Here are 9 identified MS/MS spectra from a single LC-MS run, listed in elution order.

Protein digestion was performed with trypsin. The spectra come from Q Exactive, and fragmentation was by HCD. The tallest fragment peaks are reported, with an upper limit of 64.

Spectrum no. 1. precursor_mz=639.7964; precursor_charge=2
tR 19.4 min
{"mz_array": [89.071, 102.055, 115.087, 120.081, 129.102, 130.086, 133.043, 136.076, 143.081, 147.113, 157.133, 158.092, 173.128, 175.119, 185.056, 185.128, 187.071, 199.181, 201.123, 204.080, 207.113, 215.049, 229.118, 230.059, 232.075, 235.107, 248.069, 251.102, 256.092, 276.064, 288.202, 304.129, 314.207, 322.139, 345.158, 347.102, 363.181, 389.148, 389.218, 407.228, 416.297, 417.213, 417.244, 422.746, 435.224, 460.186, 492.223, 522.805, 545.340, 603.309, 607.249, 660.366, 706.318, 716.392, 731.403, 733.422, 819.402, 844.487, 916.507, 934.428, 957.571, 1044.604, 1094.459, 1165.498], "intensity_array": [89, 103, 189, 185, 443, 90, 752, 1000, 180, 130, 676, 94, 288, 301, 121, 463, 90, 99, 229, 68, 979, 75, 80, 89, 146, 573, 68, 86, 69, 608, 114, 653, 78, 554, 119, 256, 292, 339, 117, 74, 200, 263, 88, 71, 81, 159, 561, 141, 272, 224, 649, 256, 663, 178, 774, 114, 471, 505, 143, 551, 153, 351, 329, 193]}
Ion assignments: 175.119 = y1, 363.181 = y3, 492.223 = y4, 607.249 = y5, 304.129 = y5^2, 706.318 = y6, 819.402 = y7, 934.428 = y8, 1094.459 = y9, 1165.498 = y10, 185.128 = b2, 345.158 = b3, 460.186 = b4, 158.092 = y1-NH3, 157.133 = a2, 347.102 = internal-AC(cam)D, 389.148 = internal-C(cam)DL, 102.055 = imm(E), 133.043 = imm(C(cam))
Likeliest peptide: IAC(cam)DLVDEGMR
Estimated confidence: 0.99
Molecular formula: C51H87N15O19S2; Calculated monoisotopic mass: 1277.5744 Da; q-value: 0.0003; Order taken from the database: G9-M10

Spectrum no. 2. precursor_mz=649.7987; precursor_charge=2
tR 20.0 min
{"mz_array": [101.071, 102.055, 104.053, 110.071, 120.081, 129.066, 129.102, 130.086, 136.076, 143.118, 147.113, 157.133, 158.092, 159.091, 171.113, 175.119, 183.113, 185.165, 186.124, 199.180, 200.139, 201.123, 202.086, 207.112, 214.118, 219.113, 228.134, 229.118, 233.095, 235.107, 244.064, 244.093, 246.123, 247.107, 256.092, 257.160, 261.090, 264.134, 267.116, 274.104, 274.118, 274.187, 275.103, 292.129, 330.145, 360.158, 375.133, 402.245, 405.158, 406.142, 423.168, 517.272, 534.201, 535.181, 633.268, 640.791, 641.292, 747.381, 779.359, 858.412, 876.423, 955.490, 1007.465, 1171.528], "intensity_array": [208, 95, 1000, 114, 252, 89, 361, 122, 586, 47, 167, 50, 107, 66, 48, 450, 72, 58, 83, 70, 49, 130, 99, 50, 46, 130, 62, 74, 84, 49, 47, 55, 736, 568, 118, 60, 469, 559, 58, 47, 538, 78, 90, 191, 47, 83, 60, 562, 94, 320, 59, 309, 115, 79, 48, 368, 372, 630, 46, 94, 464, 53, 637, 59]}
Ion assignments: 175.119 = y1, 274.187 = y2, 402.245 = y3, 517.272 = y4, 747.381 = y6, 876.423 = y7, 1007.465 = y8, 292.129 = b2, 423.168 = b3, 158.092 = y1-NH3, 257.160 = y2-NH3, 858.412 = y7-H2O, 274.118 = b2-H2O, 275.103 = b2-NH3, 405.158 = b3-H2O, 406.142 = b3-NH3, 534.201 = b4-H2O, 535.181 = b4-NH3, 633.268 = b5-H2O, 101.071 = a1, 264.134 = a2, 640.791 = parent-H2O^2, 200.139 = internal-QV-CO, 201.123 = internal-EV-CO, 228.134 = internal-QV, 229.118 = internal-EV, 233.095 = internal-ME-CO, 244.093 = internal-DQ, 261.090 = internal-ME, 360.158 = internal-MEV, 375.133 = internal-MDQ, 102.055 = imm(E), 104.053 = imm(M), 136.076 = imm(Y), 641.292 = parent-H2O^2 isotope
Likeliest peptide: QYMEVMDQVR
Estimated confidence: 0.99
Molecular formula: C54H87N15O18S2; Calculated monoisotopic mass: 1297.5795 Da; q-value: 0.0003; Order taken from the database: Q1-Y2, V5-M6

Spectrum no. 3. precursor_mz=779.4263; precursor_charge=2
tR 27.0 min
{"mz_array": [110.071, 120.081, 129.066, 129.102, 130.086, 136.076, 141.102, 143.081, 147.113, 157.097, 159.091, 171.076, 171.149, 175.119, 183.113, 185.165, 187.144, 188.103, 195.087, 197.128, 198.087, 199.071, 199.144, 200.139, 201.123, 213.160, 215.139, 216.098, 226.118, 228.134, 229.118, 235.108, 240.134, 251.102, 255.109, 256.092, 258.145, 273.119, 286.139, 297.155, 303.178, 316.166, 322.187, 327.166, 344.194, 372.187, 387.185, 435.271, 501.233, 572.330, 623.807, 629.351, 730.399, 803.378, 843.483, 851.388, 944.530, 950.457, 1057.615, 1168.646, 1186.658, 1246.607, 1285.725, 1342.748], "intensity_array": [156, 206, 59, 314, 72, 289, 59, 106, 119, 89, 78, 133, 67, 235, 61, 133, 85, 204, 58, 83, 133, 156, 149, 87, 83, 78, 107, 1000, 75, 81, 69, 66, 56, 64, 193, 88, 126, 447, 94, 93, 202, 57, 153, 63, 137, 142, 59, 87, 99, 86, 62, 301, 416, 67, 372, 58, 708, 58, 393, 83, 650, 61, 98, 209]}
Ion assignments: 175.119 = y1, 322.187 = y2, 435.271 = y3, 572.330 = y4, 629.351 = y5, 730.399 = y6, 843.483 = y7, 944.530 = y8, 1057.615 = y9, 1186.658 = y10, 1285.725 = y11, 1342.748 = y12, 216.098 = b2, 273.119 = b3, 372.187 = b4, 501.233 = b5, 1168.646 = y10-H2O, 198.087 = b2-H2O, 199.071 = b2-NH3, 255.109 = b3-H2O, 256.092 = b3-NH3, 188.103 = a2, 344.194 = a4, 129.102 = internal-GV-CO, 157.097 = internal-GV, 187.144 = internal-LT-CO, 195.087 = internal-GH, 197.128 = internal-LT-H2O, 201.123 = internal-VE-CO, 215.139 = internal-LT, 229.118 = internal-VE, 240.134 = internal-TGV-H2O, 258.145 = internal-TGV, 286.139 = internal-GVE, 387.185 = internal-TGVE, 110.071 = imm(H), 120.081 = imm(F)
Likeliest peptide: NTGVELTLTGHIFR
Estimated confidence: 0.99
Molecular formula: C69H112N20O21; Calculated monoisotopic mass: 1556.8311 Da; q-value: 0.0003; Order taken from the database: N1-T2

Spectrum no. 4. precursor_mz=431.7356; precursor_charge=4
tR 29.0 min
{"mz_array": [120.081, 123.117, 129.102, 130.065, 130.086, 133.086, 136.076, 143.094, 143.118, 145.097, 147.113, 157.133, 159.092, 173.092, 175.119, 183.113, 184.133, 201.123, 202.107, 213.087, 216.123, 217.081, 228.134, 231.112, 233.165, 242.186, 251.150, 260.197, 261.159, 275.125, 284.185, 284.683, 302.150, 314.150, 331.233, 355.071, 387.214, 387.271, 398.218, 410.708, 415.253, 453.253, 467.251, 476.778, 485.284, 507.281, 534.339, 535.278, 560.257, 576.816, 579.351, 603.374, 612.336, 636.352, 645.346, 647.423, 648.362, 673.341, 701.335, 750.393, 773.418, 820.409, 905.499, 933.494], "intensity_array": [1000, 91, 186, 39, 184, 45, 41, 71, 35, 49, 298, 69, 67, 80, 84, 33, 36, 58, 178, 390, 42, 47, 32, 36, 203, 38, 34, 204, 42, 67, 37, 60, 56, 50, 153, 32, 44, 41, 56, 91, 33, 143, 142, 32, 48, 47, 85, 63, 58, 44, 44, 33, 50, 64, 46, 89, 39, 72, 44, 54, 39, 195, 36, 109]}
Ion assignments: 147.113 = y1, 260.197 = y2, 331.233 = y3, 579.351 = y5, 261.159 = b2, 398.218 = b3, 535.278 = b4, 648.362 = b5, 820.409 = b7, 410.708 = b7^2, 933.494 = b8, 467.251 = b8^2, 129.102 = y1-H2O, 130.086 = y1-NH3, 242.186 = y2-H2O, 415.253 = y4-NH3, 773.418 = y7-H2O, 387.214 = y7-H2O^2, 233.165 = a2, 507.281 = a4, 905.499 = a8, 145.097 = internal-TA-CO, 173.092 = internal-TA, 213.087 = internal-PD, 251.150 = internal-IH, 275.125 = internal-HH, 120.081 = imm(F)
Likeliest peptide: FIHHIDGLPDFTALK
Estimated confidence: 0.99
Molecular formula: C82H122N20O21; Calculated monoisotopic mass: 1722.9093 Da; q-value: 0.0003; Order taken from the database: F1-I2, D6-G7, P9-D10, F11-T12

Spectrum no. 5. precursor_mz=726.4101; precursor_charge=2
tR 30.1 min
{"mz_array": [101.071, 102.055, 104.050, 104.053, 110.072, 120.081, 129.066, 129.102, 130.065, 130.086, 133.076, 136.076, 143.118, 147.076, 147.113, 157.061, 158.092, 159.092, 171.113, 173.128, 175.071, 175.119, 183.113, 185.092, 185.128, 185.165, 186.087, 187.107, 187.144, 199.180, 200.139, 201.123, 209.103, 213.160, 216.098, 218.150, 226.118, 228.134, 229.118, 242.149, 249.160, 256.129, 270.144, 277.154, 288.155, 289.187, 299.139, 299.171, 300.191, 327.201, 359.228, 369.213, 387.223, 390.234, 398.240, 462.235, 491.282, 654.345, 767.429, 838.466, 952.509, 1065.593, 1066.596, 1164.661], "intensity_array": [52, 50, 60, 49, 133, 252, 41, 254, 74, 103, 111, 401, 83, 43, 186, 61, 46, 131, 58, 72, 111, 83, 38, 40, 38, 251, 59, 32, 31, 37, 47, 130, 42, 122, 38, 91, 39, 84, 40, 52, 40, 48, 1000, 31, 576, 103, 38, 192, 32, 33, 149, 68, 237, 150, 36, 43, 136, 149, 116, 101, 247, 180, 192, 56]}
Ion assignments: 147.113 = y1, 218.150 = y2, 289.187 = y3, 390.234 = y4, 491.282 = y5, 654.345 = y6, 767.429 = y7, 838.466 = y8, 952.509 = y9, 1065.593 = y10, 1164.661 = y11, 175.071 = b2, 288.155 = b3, 387.223 = b4, 129.102 = y1-H2O, 130.086 = y1-NH3, 200.139 = y2-H2O, 201.123 = y2-NH3, 157.061 = b2-H2O, 270.144 = b3-H2O, 369.213 = b4-H2O, 147.076 = a2, 359.228 = a4, 158.092 = internal-NA-CO, 185.128 = internal-AL, 185.165 = internal-LV-CO, 186.087 = internal-NA, 213.160 = internal-LV, 228.134 = internal-IN, 249.160 = internal-LY-CO, 277.154 = internal-LY, 299.171 = internal-INA, 300.191 = internal-SLV, 327.201 = internal-VIN, 398.240 = internal-VINA, 462.235 = internal-NALY, 136.076 = imm(Y), 1066.596 = y10 isotope
Likeliest peptide: SSLVINALYTTAAK
Estimated confidence: 0.99
Molecular formula: C65H110N16O21; Calculated monoisotopic mass: 1450.8031 Da; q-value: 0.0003; Order taken from the database: none

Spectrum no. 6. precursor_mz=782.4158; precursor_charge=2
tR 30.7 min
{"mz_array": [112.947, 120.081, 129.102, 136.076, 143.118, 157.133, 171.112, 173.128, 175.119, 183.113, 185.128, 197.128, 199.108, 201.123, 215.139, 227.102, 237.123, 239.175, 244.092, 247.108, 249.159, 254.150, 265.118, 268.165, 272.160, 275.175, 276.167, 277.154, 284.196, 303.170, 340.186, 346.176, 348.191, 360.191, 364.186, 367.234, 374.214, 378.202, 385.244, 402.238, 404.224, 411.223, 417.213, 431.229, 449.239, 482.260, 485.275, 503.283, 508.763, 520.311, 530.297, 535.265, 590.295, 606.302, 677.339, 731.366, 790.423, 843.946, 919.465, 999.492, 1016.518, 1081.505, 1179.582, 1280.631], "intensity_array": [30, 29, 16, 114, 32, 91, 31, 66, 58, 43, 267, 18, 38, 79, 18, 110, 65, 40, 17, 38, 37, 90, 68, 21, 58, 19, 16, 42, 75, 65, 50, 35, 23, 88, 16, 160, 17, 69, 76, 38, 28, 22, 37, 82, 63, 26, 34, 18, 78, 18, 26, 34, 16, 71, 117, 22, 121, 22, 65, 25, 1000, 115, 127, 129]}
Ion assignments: 175.119 = y1, 276.167 = y2, 404.224 = y3, 535.265 = y4, 606.302 = y5, 677.339 = y6, 790.423 = y7, 919.465 = y8, 1016.518 = y9, 508.763 = y9^2, 1179.582 = y10, 590.295 = y10^2, 1280.631 = y11, 185.128 = b2, 284.196 = b3, 385.244 = b4, 999.492 = y9-NH3, 367.234 = b4-H2O, 530.297 = b5-H2O, 157.133 = a2, 143.118 = internal-AV-CO, 171.112 = internal-AV, 173.128 = internal-VT-CO, 183.113 = internal-VT-H2O, 199.108 = internal-PE-CO, 201.123 = internal-VT, 227.102 = internal-PE, 237.123 = internal-TY-CO, 247.108 = internal-TY-H2O, 254.150 = internal-AVT-H2O, 265.118 = internal-TY, 272.160 = internal-AVT, 340.186 = internal-PEI, 346.176 = internal-VTY-H2O, 364.186 = internal-VTY, 411.223 = internal-PEIA, 482.260 = internal-PEIAA, 136.076 = imm(Y)
Likeliest peptide: LAVTYPEIAAMQTR
Estimated confidence: 0.99
Molecular formula: C69H114N18O21S; Calculated monoisotopic mass: 1562.8127 Da; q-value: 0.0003; Order taken from the database: L1-A2

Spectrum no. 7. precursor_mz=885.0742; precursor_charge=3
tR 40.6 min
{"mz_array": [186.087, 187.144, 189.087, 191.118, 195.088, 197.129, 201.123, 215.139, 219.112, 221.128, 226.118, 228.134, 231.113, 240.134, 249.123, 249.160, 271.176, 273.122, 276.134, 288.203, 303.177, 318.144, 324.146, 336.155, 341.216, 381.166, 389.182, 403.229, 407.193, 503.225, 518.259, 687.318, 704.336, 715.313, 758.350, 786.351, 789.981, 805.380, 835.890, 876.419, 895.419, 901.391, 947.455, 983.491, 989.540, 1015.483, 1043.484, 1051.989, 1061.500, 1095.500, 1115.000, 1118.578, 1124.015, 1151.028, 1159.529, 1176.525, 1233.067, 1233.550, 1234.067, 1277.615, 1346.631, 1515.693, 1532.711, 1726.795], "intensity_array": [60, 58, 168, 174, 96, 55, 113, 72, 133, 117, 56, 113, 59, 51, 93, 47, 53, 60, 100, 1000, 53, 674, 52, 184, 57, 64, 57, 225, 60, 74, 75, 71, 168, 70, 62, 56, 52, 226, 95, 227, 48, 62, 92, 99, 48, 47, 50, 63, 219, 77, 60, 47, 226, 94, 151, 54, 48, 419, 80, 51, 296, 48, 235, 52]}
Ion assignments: 288.203 = y2, 403.229 = y3, 518.259 = y4, 704.336 = y5, 805.380 = y6, 876.419 = y7, 947.455 = y8, 1061.500 = y9, 1176.525 = y10, 1233.550 = y11, 1346.631 = y12, 1532.711 = y13, 1726.795 = y15, 1051.989 = y19^2, 1095.500 = y20^2, 1124.015 = y21^2, 1159.529 = y22^2, 1233.067 = y23^2, 189.087 = b2, 336.155 = b3, 407.193 = b4, 271.176 = y2-NH3, 1043.484 = y9-H2O, 1515.693 = y13-NH3, 758.350 = y13-NH3^2, 1115.000 = y21-H2O^2, 1151.028 = y22-NH3^2, 318.144 = b3-H2O, 389.182 = b4-H2O, 186.087 = internal-NA, 191.118 = internal-FA-CO, 195.088 = internal-GH, 219.112 = internal-FA, 221.128 = internal-TF-CO, 231.113 = internal-TF-H2O, 249.123 = internal-TF, 276.134 = internal-FAG, 324.146 = internal-HW, 381.166 = internal-GHW
Likeliest peptide: STFAGSGTFAGHWLGDNAATWDDLR
Estimated confidence: 0.99
Molecular formula: C118H165N33O38; Calculated monoisotopic mass: 2652.1993 Da; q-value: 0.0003; Order taken from the database: S1-T2, G7-A10, G11-H12, L24-R25

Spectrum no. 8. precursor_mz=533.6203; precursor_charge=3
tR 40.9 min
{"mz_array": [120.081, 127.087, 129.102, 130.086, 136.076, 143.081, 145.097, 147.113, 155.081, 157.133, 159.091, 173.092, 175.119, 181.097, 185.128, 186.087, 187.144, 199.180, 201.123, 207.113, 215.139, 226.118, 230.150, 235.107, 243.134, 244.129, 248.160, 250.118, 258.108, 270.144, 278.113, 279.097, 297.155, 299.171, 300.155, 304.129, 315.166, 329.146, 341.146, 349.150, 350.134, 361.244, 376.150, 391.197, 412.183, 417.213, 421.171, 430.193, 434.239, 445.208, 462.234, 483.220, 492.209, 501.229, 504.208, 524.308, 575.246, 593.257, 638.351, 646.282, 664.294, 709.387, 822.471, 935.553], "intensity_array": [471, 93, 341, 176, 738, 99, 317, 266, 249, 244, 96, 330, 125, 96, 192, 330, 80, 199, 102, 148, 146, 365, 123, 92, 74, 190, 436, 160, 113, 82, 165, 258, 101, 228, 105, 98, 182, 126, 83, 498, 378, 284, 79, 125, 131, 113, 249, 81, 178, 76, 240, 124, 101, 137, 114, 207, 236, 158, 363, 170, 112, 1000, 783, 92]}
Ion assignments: 147.113 = y1, 248.160 = y2, 361.244 = y3, 524.308 = y4, 638.351 = y5, 709.387 = y6, 822.471 = y7, 935.553 = y8, 173.092 = b2, 244.129 = b3, 315.166 = b4, 593.257 = b6, 664.294 = b7, 129.102 = y1-H2O, 130.086 = y1-NH3, 230.150 = y2-H2O, 155.081 = b2-H2O, 226.118 = b3-H2O, 297.155 = b4-H2O, 575.246 = b6-H2O, 646.282 = b7-H2O, 145.097 = a2, 143.081 = internal-AA, 157.133 = internal-AI-CO, 185.128 = internal-AI, 186.087 = internal-AN, 187.144 = internal-LT-CO, 207.113 = internal-AY-CO, 215.139 = internal-LT, 235.107 = internal-AY, 250.118 = internal-NY-CO, 278.113 = internal-NY, 279.097 = internal-YD, 299.171 = internal-IAN, 300.155 = internal-DAI, 349.150 = internal-ANY, 350.134 = internal-AYD, 391.197 = internal-NYL, 421.171 = internal-AAYD, 462.234 = internal-IANY, 136.076 = imm(Y)
Likeliest peptide: ATAAYDAIIANYLTK
Estimated confidence: 0.99
Molecular formula: C73H115N17O23; Calculated monoisotopic mass: 1597.8352 Da; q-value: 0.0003; Order taken from the database: A1-T2, Y5-D6

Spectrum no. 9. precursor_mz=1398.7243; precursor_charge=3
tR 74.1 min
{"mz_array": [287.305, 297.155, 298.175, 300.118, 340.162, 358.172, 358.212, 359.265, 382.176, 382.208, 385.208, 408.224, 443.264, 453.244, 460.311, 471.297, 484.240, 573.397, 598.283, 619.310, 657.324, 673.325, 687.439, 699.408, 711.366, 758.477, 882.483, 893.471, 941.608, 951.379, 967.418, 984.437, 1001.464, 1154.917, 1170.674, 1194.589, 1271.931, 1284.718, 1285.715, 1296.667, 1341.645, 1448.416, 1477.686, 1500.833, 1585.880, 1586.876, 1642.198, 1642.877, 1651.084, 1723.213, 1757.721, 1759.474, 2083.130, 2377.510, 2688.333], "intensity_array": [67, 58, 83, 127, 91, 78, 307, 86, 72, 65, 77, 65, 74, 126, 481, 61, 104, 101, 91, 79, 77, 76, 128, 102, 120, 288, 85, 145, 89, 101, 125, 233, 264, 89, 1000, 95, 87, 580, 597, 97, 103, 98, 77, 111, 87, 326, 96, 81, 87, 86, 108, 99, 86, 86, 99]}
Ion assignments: 359.265 = y3, 460.311 = y4, 573.397 = y5, 687.439 = y6, 758.477 = y7, 1170.674 = y11, 1284.718 = y12, 699.408 = y13^2, 1585.880 = y15, 358.172 = b4, 1001.464 = b10, 1296.667 = y25-H2O^2, 340.162 = b4-H2O, 453.244 = b5-H2O, 984.437 = b10-NH3, 1341.645 = b13-NH3, 298.175 = internal-SPI, 300.118 = internal-PSD, 358.212 = internal-PLF, 382.176 = internal-SFF, 385.208 = internal-SPIS, 471.297 = internal-PLFI, 484.240 = internal-PSDIA, 598.283 = internal-PSDIAN, 619.310 = internal-PISSSF, 1285.715 = y12 isotope
Likeliest peptide: GVNSINSSNQPLFILDGSPISSSFFSTLNPSDIANITVLK
Estimated confidence: 0.90
Molecular formula: C187H297N47O62; Calculated monoisotopic mass: 4193.1532 Da; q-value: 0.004; Order taken from the database: G1-S4, I5-Q10, P11-F25, S26-T27, P30-I33, V38-K40